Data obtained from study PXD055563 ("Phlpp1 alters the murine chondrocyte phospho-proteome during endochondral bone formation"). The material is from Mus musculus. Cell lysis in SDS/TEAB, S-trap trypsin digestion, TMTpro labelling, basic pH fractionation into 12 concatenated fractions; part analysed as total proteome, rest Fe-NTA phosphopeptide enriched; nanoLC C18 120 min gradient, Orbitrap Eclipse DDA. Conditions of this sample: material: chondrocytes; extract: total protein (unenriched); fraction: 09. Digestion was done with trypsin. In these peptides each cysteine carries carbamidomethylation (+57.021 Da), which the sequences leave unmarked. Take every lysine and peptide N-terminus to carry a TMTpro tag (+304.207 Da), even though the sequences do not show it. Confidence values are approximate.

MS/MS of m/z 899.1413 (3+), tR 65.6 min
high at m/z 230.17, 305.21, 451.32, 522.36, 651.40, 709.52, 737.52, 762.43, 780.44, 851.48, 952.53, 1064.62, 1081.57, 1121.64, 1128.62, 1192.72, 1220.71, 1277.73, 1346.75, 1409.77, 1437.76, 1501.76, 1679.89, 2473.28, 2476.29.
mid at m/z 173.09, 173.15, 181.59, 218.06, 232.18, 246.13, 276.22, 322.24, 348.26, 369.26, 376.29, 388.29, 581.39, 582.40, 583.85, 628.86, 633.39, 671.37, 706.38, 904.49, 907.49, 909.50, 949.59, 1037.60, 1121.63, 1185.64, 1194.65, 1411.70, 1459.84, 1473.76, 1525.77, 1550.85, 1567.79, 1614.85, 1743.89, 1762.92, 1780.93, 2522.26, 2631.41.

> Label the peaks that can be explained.
173.09 TA internal, 218.06 GC internal, 305.21 tag ion, 369.26 b1(2+), 451.32 y1, 522.36 y2, 633.39 y3-H2O, 651.40 y3, 671.37 b7(2+), 709.52 a1, 737.52 b1, 762.43 y4-H2O, 780.44 y4, 851.48 y5, 949.59 b3-CH4SO, 952.53 y6, 1064.62 b4-CH4SO, 1081.57 y7, 1121.64 b5-CH4SO, 1128.62 b4, 1185.64 b5, 1194.65 y8, 1220.71 b6-CH4SO, 1277.73 b7-CH4SO, 1411.70 y10, 1437.76 b8-CH4SO, 1473.76 a8, 1501.76 b8, 1550.85 b9-CH4SO, 1567.79 y12, 1614.85 b9, 1679.89 b10-CH4SO, 1743.89 b10, 1780.93 b11-CH4SO

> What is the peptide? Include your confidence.
KM(+15.99)EDGVGCLETAEEAK [0.99]

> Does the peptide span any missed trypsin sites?
missed=1; after K1.

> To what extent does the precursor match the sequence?
Theoretical m/z = 899.1415, thus error = -0.2 ppm.

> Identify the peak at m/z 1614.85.
Identity of m/z 1614.85: b9 - the first 9 residues (KMEDGVGCL), charge 1+.

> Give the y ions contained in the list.
y1, y2, y3, y4, y5, y6, y7, y8, y10 and y12.